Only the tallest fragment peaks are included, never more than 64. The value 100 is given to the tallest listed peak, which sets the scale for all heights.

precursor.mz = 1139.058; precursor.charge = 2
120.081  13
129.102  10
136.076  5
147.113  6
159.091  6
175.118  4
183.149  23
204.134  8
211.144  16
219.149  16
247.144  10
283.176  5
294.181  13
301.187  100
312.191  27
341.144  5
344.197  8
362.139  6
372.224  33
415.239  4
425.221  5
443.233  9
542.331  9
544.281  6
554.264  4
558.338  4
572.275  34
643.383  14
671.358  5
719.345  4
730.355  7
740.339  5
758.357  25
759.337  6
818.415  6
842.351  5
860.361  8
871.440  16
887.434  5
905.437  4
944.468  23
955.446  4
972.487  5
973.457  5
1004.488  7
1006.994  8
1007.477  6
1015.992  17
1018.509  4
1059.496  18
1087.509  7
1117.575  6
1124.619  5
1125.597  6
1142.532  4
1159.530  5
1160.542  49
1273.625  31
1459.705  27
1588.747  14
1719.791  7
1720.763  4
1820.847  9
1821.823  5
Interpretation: FVPITMEWLTDGEDTGLAPGK 99%
Molecular formula: C103H157N23O33S
Theoretical neutral mass: 2276.1035 Da
Share of listed intensity explained: 82%
Bond coverage: 16 of 20
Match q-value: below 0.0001
Order not fixed by the main ion series: F1-V2, G12-D14, G16-L17
Ions assigned:
147.113,y1
204.134,y2
301.187,y3
372.224,y4
542.331,y6
643.383,y7
944.468,y10
1059.496,y11
1160.542,y12
1273.625,y13
1459.705,y14
730.355,y14 2+
1588.747,y15
1719.791,y16
1820.847,y17
1015.992,y19 2+
247.144,b2
344.197,b3
818.415,b7
1004.488,b8
1117.575,b9
129.102,y1-H2O
283.176,y3-H2O
1142.532,y12-H2O
1006.994,y19-H2O 2+
1007.477,y19-NH3 2+
671.358,b6-H2O
219.149,a2
183.149,internal-PI-CO
211.144,internal-PI
294.181,internal-PIT-H2O
312.191,internal-PIT
362.139,internal-TME
443.233,internal-PITM
572.275,internal-PITME
758.357,internal-PITMEW
120.081,immonium F
159.091,immonium W

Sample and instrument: Taxon: Akkermansia muciniphila ATCC BAA-835. Sample conditions: strain: MucT (ATCC BAA-835); material: cells; medium: basal medium; treatment: vehicle control; time: 21 h. The digesting enzyme was trypsin. Setup: Orbitrap Exploris 480, HCD.